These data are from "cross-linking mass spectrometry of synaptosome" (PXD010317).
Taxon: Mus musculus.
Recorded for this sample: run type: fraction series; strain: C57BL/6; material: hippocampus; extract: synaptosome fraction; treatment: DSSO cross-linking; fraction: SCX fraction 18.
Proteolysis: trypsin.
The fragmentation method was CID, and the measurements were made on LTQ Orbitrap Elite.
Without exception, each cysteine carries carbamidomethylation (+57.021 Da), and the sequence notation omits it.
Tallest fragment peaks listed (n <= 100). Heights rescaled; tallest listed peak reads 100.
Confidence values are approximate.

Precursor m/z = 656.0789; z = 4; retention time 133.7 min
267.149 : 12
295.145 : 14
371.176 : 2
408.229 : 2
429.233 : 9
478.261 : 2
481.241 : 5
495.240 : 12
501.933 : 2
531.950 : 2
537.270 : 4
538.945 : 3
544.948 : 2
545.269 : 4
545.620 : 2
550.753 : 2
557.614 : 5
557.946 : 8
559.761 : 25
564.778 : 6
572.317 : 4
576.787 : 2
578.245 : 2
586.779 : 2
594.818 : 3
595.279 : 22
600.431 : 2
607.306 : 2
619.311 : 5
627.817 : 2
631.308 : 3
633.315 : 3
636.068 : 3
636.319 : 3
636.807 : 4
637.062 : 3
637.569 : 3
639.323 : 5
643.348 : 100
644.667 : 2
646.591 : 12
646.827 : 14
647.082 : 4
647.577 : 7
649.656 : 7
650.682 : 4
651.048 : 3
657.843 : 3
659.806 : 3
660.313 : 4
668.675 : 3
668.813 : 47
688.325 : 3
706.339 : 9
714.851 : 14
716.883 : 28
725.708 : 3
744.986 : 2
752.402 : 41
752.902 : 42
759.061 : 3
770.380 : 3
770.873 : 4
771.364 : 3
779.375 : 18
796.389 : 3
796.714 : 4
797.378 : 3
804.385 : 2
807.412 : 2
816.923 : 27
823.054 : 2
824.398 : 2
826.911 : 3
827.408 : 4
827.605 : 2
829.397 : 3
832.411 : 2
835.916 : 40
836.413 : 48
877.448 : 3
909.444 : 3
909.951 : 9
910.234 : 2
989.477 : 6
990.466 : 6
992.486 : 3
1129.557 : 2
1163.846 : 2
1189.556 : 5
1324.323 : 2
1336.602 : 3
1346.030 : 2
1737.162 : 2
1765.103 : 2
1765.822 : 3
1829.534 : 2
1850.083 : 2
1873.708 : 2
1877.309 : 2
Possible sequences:
1. KFDLN[+0.9840]SPWEAFPAYRQPPESLK	probable
Theoretical neutral mass: 2620.2962 Da | Precursor mass error: -3.7 ppm | Intensity explained: 53%
Labelled peaks:
594.818	y10(2+)
643.348	y11(2+)
429.233	y11(3+)
716.883	y12(2+)
478.261	y12(3+)
752.402	y13(2+)
501.933	y13(3+)
816.923	y14(2+)
544.948	y14(3+)
909.951	y15(2+)
639.323	y16(3+)
619.311	b5
706.339	b6
989.477	b8
495.240	b8(2+)
559.761	b9(2+)
1189.556	b10
595.279	b10(2+)
1336.602	b11
668.813	b11(2+)
688.325	b6-H2O
550.753	b9-H2O(2+)
659.806	b11-H2O(2+)
660.313	b11-NH3(2+)
752.902	y13(2+)+i